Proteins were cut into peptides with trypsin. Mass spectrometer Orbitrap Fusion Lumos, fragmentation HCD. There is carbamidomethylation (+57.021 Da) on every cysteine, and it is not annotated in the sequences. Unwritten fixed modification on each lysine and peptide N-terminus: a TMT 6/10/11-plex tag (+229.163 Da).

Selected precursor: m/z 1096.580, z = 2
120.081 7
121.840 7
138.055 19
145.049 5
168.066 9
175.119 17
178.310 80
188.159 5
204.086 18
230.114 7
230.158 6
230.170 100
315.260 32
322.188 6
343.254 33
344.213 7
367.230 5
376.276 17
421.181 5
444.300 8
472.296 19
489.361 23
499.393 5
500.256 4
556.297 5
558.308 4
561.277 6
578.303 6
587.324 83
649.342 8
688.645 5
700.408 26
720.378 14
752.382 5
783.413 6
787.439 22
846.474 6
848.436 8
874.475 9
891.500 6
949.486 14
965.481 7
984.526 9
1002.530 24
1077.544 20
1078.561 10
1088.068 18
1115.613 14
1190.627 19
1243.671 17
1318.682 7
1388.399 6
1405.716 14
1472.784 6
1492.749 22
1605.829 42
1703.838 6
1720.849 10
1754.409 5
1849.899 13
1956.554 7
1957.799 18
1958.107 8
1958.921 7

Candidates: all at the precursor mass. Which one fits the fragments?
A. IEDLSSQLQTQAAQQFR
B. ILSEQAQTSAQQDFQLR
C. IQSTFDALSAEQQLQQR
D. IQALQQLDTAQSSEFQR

IEDLSSQLQTQAAQQFR, choice A. How many b and y ions match? 25 for A, 3 for B, 3 for C and 3 for D.

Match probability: 0.99
Peaks accounted for: [(230.170, "intact tag"), (587.324, "b3"), (1605.829, "y14"), (343.254, "b1"), (315.260, "a1"), (700.408, "b4"), (1002.530, "b7"), (787.439, "b5"), (1492.749, "y13"), (1077.544, "y9"), (1190.627, "y10"), (472.296, "b2"), (1088.068, "p-NH3++"), (175.119, "y1"), (1243.671, "b9"), (720.378, "y6"), (1405.716, "y12"), (949.486, "y8"), (1115.613, "b8"), (1849.899, "y16"), (1720.849, "y15"), (984.526, "b7-H2O"), (874.475, "b6"), (848.436, "y7"), (444.300, "a2"), (649.342, "y5"), (120.081, "Imm-F"), (1318.682, "y11"), (230.114, "int. QT"), (1703.838, "y15-NH3"), (561.277, "y4-NH3"), (1472.784, "b11"), (322.188, "y2"), (578.303, "y4"), (846.474, "a6")]